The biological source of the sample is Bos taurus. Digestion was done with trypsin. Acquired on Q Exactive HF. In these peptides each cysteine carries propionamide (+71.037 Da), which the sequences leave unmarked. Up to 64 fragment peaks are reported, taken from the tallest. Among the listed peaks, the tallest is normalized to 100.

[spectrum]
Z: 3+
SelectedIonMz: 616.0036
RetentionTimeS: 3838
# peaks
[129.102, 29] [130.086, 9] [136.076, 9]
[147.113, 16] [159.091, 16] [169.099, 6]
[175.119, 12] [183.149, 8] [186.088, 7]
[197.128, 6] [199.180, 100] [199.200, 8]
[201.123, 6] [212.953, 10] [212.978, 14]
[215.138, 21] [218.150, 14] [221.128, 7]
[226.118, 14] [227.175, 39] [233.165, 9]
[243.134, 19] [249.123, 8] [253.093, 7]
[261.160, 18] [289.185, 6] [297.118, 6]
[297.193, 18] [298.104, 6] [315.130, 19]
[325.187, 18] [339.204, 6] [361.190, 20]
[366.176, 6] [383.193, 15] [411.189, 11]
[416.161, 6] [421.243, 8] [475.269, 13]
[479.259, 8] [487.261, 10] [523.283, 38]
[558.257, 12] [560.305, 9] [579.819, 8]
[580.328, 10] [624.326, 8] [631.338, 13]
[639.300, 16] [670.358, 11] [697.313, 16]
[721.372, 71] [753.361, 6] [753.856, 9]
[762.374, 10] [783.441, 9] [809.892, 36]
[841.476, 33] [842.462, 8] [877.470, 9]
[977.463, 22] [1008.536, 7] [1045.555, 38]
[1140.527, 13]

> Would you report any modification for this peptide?
No modifications to list.

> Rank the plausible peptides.
  QGEIFLLPAGVPHSPQR	0.99

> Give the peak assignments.
175.119: y1+ | 186.088: b2+ | 226.118: int PAG | 297.118: b3-H2O+ | 298.104: b3-NH3+ | 315.130: b3+ | 325.187: int PAGV | 339.204: int LPAG | 361.190: y6++ | 411.189: b4-NH3+ | 487.261: y4+ | 523.283: y10++ | 558.257: b5-NH3+ | 579.819: y11++ | 624.326: y5+ | 670.358: b6-H2O+ | 721.372: y6+ | 783.441: b7-H2O+ | 877.470: y8+ | 1008.536: b10-H2O+ | 1045.555: y10+
Probably co-isolated: LIILDHYSQASEWAAK (3+, m/z 615.66): 147.113: y1+ | 218.150: y2+ | 227.175: b2+ | 289.185: y3+ | 475.269: y4+ | 762.374: y7+ | 977.463: y9+ | 1140.527: y10+